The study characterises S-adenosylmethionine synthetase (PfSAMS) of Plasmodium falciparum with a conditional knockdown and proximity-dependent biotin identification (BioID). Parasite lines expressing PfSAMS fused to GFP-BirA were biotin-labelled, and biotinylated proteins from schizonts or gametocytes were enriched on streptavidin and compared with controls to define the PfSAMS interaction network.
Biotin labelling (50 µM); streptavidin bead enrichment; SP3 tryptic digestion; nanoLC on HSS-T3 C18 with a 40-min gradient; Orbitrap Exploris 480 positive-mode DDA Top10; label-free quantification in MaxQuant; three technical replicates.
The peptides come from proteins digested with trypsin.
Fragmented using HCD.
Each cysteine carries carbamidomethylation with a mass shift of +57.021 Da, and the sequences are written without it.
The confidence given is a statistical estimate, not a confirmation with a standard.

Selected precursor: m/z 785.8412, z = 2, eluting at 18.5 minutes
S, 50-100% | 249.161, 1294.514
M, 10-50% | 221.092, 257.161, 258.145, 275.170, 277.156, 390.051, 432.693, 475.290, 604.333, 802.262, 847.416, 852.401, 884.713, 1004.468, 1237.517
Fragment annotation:
y2 +QK: 275.17
y4 +SI: 475.29
y5 +E: 604.33
y7 +NE: 847.42
y10 +DDC: 1237.52
y11 +G: 1294.51
b2 +LY: 277.16
y2-H2O: 257.16
y2-NH3: 258.15
a2: 249.16
int YG: 221.09
Hits:
1) LYGDDCNEESIQK: 0.99
Mods: only the fixed ones | Monoisotopic mass: 1569.6617 Da | Precursor error: +3.9 ppm | Explained intensity: 84% | Bond coverage: 6 of 12 | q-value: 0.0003 | Neutral mass: 1569.668 Da | Residues whose order the peaks leave open: L1-Y2, D4-C6, N7-E8, S10-I11, Q12-K13